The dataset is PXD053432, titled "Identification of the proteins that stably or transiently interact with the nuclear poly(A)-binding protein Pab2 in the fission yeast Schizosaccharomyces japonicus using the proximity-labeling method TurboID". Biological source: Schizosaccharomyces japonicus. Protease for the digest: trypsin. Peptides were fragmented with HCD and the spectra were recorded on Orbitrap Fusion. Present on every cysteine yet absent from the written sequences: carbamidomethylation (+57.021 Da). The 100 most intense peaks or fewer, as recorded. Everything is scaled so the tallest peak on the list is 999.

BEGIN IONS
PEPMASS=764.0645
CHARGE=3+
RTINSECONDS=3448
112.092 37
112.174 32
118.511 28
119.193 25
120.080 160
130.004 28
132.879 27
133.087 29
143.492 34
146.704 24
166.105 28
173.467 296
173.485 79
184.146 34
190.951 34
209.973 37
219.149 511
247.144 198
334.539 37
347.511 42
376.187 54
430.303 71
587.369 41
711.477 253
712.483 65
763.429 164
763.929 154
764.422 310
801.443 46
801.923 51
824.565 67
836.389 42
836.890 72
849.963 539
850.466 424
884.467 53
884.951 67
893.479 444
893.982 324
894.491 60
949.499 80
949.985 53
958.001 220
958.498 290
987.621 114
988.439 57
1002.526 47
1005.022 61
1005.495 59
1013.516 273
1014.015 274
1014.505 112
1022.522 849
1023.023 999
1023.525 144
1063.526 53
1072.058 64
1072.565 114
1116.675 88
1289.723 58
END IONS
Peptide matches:
1. FVEESPSFNHEYLPIAGLLK, 0.99
Chemical formula: C108H160N24O31
Cleavages seen: 11 of 19
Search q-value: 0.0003
From protein: aspartate transaminase (caa1, B6K3W4)
Organism: Schizosaccharomyces japonicus
Neutral mass: 2289.172 Da
Peak labels: 120.080 -> imm(F) | 219.149 -> a2 | 247.144 -> b2 | 376.187 -> b3 | 430.303 -> y4 | 711.477 -> y7 | 712.483 -> y7 isotope | 801.443 -> y14 2+ | 824.565 -> y8 | 849.963 -> y15 2+ | 850.466 -> y15 2+ isotope | 884.467 -> y16-H2O 2+ | 893.479 -> y16 2+ | 893.982 -> y16 2+ isotope | 894.491 -> y16 2+ 2nd isotope | 958.001 -> y17 2+ | 958.498 -> y17 2+ isotope | 987.621 -> y9 | 1013.516 -> y18-H2O 2+ | 1014.015 -> y18-H2O 2+ isotope | 1022.522 -> y18 2+ | 1023.023 -> y18 2+ isotope | 1023.525 -> y18 2+ 2nd isotope | 1063.526 -> b19-H2O 2+ | 1072.058 -> y19 2+ | 1072.565 -> y19 2+ isotope | 1116.675 -> y10